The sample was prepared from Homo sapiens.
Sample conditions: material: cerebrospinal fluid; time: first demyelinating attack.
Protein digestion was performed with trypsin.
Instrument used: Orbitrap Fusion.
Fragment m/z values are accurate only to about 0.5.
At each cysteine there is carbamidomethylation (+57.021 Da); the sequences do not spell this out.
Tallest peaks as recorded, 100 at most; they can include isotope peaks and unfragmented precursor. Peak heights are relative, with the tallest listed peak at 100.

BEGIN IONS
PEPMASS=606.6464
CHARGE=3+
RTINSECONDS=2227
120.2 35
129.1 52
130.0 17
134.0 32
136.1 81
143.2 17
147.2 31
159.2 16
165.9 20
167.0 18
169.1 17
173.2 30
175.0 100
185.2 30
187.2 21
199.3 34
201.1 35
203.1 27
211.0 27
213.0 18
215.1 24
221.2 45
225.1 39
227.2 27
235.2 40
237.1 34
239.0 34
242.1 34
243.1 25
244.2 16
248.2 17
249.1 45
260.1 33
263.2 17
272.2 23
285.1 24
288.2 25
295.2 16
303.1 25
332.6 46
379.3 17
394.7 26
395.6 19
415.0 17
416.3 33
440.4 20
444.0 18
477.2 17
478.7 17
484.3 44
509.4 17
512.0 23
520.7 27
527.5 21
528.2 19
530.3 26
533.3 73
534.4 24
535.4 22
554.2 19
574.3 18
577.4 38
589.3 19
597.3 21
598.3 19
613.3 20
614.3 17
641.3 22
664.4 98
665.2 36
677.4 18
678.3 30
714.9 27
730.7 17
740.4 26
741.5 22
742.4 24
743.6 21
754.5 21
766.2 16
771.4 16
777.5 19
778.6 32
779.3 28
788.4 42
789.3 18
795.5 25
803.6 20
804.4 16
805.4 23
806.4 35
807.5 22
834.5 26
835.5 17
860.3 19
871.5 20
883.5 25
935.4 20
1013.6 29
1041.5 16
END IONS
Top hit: LEFHNIETGIMTEKR [99%]
Modified residues: none
Formula: C79H128N22O25S
Intensity explained: 26%
Cleavages seen: 11 of 14
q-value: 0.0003
From protein: Neurexin-3 (NRXN3, Q9Y4C0)
Measured neutral mass: 1816.917 Da
Residues whose order the peaks leave open: L1-E2, H4-N5, T12-E13
Annotation: 120.2 -> imm F, 175.0 -> y1, 215.1 -> a2, 225.1 -> b2-H2O, 303.1 -> y2, 533.3 -> y4, 534.4 -> y4 13C, 589.3 -> y10++, 641.3 -> b5, 664.4 -> y5, 665.2 -> y5 13C, 714.9 -> y12++, 754.5 -> b6, 777.5 -> y6, 788.4 -> y13++, 834.5 -> y7, 835.5 -> y7 13C, 883.5 -> b7, 935.4 -> y8, 1041.5 -> b9